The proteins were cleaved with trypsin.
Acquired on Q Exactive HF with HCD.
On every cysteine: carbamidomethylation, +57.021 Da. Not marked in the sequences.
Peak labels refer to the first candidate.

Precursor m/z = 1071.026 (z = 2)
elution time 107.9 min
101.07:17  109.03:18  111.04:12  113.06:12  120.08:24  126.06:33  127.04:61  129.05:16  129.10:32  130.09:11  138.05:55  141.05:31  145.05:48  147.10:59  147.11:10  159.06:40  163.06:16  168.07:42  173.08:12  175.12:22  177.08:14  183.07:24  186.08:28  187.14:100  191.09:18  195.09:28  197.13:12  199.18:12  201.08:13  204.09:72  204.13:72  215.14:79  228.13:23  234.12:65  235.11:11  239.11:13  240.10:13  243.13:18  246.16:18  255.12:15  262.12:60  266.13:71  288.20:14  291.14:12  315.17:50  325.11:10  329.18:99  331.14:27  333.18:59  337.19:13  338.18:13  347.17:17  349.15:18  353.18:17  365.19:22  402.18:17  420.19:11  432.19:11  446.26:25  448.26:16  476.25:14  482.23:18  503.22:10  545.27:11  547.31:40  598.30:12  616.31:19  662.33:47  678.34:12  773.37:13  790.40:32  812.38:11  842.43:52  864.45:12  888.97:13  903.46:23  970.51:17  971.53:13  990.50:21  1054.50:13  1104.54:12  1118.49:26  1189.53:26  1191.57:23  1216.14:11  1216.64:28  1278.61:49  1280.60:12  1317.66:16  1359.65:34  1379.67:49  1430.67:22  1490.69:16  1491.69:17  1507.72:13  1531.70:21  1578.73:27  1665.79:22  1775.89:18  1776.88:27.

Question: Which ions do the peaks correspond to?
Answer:
| m/z | ion |
|---|---|
| 101.07 | imm. Q |
| 120.08 | imm. F |
| 129.10 | y1-H2O |
| 130.09 | y1-NH3 |
| 147.11 | y1 |
| 187.14 | a2 |
| 197.13 | b2-H2O |
| 204.13 | y2 |
| 215.14 | b2 |
| 315.17 | y3-H2O |
| 329.18 | b3 |
| 331.14 | int. NFS-H2O |
| 333.18 | y3 |
| 349.15 | int. NFS |
| 420.19 | int. NFSA |
| 446.26 | y4 |
| 448.26 | a4 |
| 476.25 | b4 |
| 545.27 | b5-H2O |
| 547.31 | y5 |
| 616.31 | b6-H2O |
| 662.33 | y6 |
| 773.37 | y7-NH3 |
| 790.40 | y7 |
| 903.46 | y8 |
| 990.50 | y9 |
| 1104.54 | y10 |
| 1191.57 | y11 |
| 1278.61 | y12 |
| 1379.67 | y13 |
| 1490.69 | y14-NH3 |
| 1491.69 | y14-NH3 13C |
| 1507.72 | y14 |
| 1665.79 | y16 |

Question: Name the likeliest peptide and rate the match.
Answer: TINFSAQTSSNSLQDTIEGK
How sure: high

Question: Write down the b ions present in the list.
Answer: b2, b3 and b4.